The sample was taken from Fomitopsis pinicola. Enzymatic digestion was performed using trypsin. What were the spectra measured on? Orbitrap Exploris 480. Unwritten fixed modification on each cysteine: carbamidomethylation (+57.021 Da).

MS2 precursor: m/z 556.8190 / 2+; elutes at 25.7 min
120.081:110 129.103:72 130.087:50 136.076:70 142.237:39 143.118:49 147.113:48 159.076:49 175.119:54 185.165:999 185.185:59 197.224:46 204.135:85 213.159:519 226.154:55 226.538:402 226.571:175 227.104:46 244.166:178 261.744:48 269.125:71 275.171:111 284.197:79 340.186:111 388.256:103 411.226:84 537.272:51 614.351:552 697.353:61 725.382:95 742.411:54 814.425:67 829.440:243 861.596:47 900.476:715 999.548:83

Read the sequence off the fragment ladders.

From precursor m/z 556.8190 and charge 2+, the neutral mass comes to 1111.623 Da.

y ions, from the C-terminus, starting at water plus a proton (19.018):
y1 147.113: +128.095 = K
y2 204.135: +57.022 = G
y3 275.171: +71.036 = A
y4 388.256: +113.085 = L/I
y6 614.351: +226.095 = a mass that would fit E + P
y7 742.411: +128.060 = Q
y8 829.440: +87.029 = S
y9 900.476: +71.036 = A
y10 999.548: +99.072 = V
Interval from the last y ion to the full peptide (MH+): 113.08 = L/I

b ladder as read from the N-terminus, with a proton (1.007) as the base:
b2 213.159: +212.152 = a mass that would fit L/I + V
b3 284.197: +71.038 = A
b(n) 725.382: +441.185 = a stretch of undetermined residues

Sequence with mass gaps: LVASQ(226.095 Da)LAGK. Each L may be isoleucine.

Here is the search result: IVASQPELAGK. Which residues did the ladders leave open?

PE accounts for the 226.095 gap (calc. 226.095).
Total: 1111.624 Da calculated, 1111.623 Da from the precursor.

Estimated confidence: 99%
Fragment matches:
  185.17 a2
  900.48 y9
  614.35 y6
  213.16 b2
  829.44 y8
  340.19 PEL internal
  275.17 y3
  388.26 y4
  725.38 b7
  204.14 y2
  411.23 PELA internal
  999.55 y10
  284.20 b3
  129.10 y1-H2O
  742.41 y7
  130.09 y1-NH3
  159.08 AS internal
  147.11 y1
  227.10 PE internal